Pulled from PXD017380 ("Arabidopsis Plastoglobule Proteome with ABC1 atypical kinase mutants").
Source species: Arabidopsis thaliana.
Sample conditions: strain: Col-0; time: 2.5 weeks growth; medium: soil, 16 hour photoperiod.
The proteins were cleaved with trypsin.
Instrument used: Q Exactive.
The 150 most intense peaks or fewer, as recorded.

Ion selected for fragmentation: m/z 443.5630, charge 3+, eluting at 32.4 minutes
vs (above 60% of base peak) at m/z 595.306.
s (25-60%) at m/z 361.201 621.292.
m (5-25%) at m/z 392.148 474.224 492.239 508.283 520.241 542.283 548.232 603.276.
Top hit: TKEDFISFVDK (confidence 99%)
Modifications: none
Chemical formula: C61H93N13O20
Monoisotopic mass: 1327.6660 Da
Precursor error: +0.9 ppm
Bond coverage: 5 of 10
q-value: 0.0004
Observed mass: 1327.667 Da
Fragment annotation:
| m/z | ion |
|---|---|
| 361.201 | y3 |
| 392.148 | int(EDF) |
| 474.224 | b4 |
| 508.283 | y4 |
| 520.241 | int(KEDF) |
| 595.306 | y5 |
| 603.276 | b5-H2O |
| 621.292 | b5 |